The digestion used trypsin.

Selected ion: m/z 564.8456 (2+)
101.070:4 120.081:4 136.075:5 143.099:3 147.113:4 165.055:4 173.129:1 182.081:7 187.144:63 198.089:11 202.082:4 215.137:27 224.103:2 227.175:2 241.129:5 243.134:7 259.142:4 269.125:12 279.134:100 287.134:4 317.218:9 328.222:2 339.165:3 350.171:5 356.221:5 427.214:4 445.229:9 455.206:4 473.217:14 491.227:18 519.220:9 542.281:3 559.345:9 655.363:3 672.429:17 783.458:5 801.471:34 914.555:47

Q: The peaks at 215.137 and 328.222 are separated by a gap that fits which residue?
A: The observed gap, 113.085, agrees with the residue mass of leucine or isoleucine (L/I), 113.084.

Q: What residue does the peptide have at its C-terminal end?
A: Residue: lysine (K).

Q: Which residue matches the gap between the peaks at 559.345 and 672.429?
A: The gap amounts to 113.084; the matching residue is leucine or isoleucine (L/I) at residue mass 113.084.

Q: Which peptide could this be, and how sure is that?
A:
#1 TLIELLEGLK 99%

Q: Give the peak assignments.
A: 187.144 (a2), 914.555 (y8), 801.471 (y7), 215.137 (b2), 672.429 (y6), 317.218 (y3), 559.345 (y5), 243.134 (int. IE), 783.458 (y7-H2O), 147.113 (y1), 227.175 (int. LI), 328.222 (b3)

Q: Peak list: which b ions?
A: b2 and b3.

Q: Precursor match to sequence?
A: The theoretical value, m/z 564.8474, yields a relative error of -3.1 ppm.

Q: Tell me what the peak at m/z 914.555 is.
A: At m/z 914.555: y8, corresponding to the last 8 residues (IELLEGLK), charge 1+.

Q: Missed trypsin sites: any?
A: None were missed.